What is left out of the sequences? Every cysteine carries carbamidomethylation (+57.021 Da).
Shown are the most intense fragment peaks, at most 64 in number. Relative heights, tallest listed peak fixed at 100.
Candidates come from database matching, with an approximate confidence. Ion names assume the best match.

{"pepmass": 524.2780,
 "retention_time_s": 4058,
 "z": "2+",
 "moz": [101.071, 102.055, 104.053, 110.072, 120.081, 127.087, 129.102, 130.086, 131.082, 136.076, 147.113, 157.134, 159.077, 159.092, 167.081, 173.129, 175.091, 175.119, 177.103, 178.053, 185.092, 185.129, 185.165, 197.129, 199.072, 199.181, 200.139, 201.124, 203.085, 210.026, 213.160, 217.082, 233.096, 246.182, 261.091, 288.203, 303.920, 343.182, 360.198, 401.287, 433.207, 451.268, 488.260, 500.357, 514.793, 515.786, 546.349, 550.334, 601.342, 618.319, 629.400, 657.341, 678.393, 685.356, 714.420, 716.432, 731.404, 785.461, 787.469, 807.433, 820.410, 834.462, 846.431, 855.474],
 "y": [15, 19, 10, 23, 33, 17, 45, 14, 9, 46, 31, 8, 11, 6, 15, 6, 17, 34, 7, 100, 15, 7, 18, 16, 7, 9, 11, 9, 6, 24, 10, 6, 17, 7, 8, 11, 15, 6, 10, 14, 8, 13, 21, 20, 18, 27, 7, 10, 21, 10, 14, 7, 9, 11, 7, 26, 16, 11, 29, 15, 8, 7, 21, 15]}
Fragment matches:
ion	m/z
a_1	102.055
imm. M	104.053
y_1	175.119
a_2	233.096
b_2	261.091
y_2	288.203
y_3	401.287
y_4	500.357
y_5	629.400
y_6	716.432
y_7	787.469
Possible peptides:
1. EMASEVLLR (99%)
Modified residues: none; Chemical formula: C44H78N12O15S; Precursor error: -1.5 ppm; Intensity explained: 20%; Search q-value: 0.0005; Protein match: DNA fragmentation factor subunit alpha (Dffa, O54786); Position in protein: 230-238; Measured neutral mass: 1046.541 Da; Stretches of unproven order: E1-M2
Further peaks fit a co-eluting peptide: LSRQEAVALLQGQR [z=3] - b_2 201.124, y_3 360.198, y_4 488.260, y_5 601.342, y_7 785.461, b_8 855.474

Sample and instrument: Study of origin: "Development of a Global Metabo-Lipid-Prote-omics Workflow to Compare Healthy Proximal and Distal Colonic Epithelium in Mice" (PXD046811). The origin of the sample is Mus musculus. Recorded for this sample: genotype: wild type; health: healthy. The digesting enzyme was trypsin. The mass spectrometer used was Q Exactive HF-X, with HCD as the fragmentation method.